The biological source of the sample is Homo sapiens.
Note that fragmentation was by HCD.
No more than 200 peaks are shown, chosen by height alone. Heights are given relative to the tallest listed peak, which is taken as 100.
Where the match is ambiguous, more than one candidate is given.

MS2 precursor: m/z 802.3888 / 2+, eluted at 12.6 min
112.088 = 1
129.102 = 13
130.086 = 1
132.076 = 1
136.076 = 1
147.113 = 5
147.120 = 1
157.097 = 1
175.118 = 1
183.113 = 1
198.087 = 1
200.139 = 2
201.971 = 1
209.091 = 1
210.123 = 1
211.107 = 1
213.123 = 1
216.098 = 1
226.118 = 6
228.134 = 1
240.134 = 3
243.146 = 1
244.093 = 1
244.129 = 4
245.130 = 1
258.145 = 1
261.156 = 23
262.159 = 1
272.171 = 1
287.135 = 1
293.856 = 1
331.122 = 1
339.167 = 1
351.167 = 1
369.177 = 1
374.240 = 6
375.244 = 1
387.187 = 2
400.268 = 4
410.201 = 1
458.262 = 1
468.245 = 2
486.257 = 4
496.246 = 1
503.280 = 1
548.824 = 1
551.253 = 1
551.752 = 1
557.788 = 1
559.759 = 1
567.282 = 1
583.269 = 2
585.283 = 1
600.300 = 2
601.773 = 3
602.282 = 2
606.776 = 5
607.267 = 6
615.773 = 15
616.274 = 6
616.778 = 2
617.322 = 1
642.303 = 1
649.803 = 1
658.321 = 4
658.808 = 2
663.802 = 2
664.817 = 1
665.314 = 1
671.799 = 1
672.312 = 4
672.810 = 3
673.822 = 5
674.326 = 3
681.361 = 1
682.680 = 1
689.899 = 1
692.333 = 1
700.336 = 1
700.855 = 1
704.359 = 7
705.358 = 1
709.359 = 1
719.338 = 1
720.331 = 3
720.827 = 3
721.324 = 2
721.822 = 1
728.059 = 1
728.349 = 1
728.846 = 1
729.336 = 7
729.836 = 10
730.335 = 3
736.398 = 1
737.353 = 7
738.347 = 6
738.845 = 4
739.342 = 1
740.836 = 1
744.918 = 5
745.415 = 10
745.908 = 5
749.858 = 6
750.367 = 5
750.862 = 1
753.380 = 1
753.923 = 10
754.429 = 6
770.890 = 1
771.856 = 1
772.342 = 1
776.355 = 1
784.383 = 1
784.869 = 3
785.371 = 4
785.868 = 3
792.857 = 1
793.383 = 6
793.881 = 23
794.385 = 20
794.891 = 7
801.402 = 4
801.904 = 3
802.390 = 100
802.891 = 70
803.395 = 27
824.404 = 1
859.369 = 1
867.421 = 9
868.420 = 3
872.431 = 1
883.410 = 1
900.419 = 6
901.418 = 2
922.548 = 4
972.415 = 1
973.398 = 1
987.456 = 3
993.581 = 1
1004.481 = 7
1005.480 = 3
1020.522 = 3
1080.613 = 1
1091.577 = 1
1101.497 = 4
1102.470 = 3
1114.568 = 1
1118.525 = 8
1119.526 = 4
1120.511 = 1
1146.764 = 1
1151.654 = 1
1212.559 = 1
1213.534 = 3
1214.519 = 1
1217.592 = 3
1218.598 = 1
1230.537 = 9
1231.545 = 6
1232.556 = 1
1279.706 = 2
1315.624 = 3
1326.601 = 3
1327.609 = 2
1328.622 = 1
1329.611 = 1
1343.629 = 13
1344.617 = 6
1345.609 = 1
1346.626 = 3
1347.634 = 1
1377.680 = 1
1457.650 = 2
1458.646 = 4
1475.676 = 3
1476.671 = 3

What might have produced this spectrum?
1) KEEVNHYSNEINK (99%)

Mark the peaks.
* 802.390 = prec++
* 802.891 = prec++ isotope
* 803.395 = prec++ 2nd isotope
* 261.156 = y2+
* 793.881 = prec-NH3++
* 794.385 = prec-NH3++ isotope
* 615.773 = b10++
* 129.102 = y1-H2O+
* 1343.629 = b11+
* 729.836 = y12-NH3++
* 867.421 = y7+
* 1230.537 = b10+
* 1118.525 = y9+
* 729.336 = b12++
* 737.353 = b6+
* 704.359 = y6+
* 794.891 = prec-NH3++ 2nd isotope
* 1004.481 = y8+
* 607.267 = b10-NH3++
* 738.347 = y12++
* 616.274 = b10++ isotope
* 793.383 = prec-H2O++
* 900.419 = b7+
* 1231.545 = b10+ isotope
* 374.240 = y3+
* 673.822 = y11++
* 147.113 = y1+
* 606.776 = b10-H2O++
* 244.129 = y2-NH3+
* 738.845 = y12++ isotope
* 486.257 = b4+
* 1101.497 = b9+
* 1119.526 = y9+ isotope
* 1458.646 = y12-NH3+
* 672.312 = b11++
* 1005.480 = y8+ isotope
* 868.420 = y7+ isotope
* 730.335 = y12-NH3++ isotope
* 240.134 = b2-H2O+
* 1346.626 = y11+
* 720.827 = b12-NH3++
* 987.456 = b8+
* 1326.601 = b11-NH3+
* 1315.624 = a11+
* 1217.592 = y10+
* 720.331 = b6-NH3+
* 1476.671 = y12+ isotope
* 672.810 = b11++ isotope
* 1475.676 = y12+
* 674.326 = y11++ isotope
* 663.802 = b11-NH3++
* 721.324 = b12-NH3++ isotope
* 1457.650 = b12+
* 600.300 = b5+
* 1327.609 = b11-NH3+ isotope
* 901.418 = b7+ isotope
* 583.269 = b5-NH3+
* 200.139 = int(IN-CO)
* 468.245 = b4-H2O+
* 616.778 = b10++ 2nd isotope
* 387.187 = b3+
* 1232.556 = b10+ 2nd isotope
* 262.159 = y2+ isotope
* 1329.611 = y11-NH3+
* 1347.634 = y11+ isotope
* 369.177 = b6++
* 258.145 = b2+
* 130.086 = y1-NH3+
* 664.817 = y11-H2O++
* 228.134 = int(IN)
* 551.253 = b9++
* 721.822 = b12-NH3++ 2nd isotope
* 1218.598 = y10+ isotope
* 709.359 = a6+
* 243.146 = y2-H2O+
* 559.759 = y9++
* 503.280 = y4+
* 872.431 = a7+
* 1328.622 = b11-NH3+ 2nd isotope
* 458.262 = a4+
* 719.338 = b6-H2O+
* 705.358 = y6+ isotope
* 739.342 = y12++ 2nd isotope
* 551.752 = b9++ isotope
* 375.244 = y3+ isotope
* 216.098 = int(NE-CO)
* 617.322 = y5+
* 665.314 = y11-H2O++ isotope
* 245.130 = y2-NH3+ isotope
* 244.093 = int(NE)
* 136.076 = imm Y